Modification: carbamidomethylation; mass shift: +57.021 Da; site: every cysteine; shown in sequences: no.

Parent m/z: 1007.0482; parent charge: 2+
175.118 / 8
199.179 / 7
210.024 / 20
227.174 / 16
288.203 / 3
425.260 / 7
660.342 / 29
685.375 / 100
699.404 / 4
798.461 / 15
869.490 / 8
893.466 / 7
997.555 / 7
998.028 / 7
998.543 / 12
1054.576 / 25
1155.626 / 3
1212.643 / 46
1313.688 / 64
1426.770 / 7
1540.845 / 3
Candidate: LLASSNLTGTGQALPYHLR as its M+1 isotope - highly likely
Molecular formula: C89H146N26O27 | Explained intensity: 84% | Bond coverage: 13 of 18 | Neutral mass: 2012.082 Da (M+1 peak) | Order not fixed by the main ion series: A3-N6, P15-Y16
Peaks accounted for:
685.375	y5
1313.688	y12
1212.643	y11
1054.576	y9
227.174	b2
798.461	y6
869.490	y7
175.118	y1
998.028	p-NH3(2+)
893.466	y17(2+)
1426.770	y13
199.179	a2
997.555	y8
425.260	y3
699.404	b7
288.203	y2
1155.626	y10

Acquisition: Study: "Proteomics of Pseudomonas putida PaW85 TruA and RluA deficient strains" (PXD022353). Taxonomy: Pseudomonas putida KT2440. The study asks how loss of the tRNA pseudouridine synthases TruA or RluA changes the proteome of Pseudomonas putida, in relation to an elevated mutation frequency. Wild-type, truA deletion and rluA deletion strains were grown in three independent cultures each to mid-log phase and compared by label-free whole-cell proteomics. Peptides were generated by digestion with trypsin. Note that the instrument was LTQ Orbitrap XL.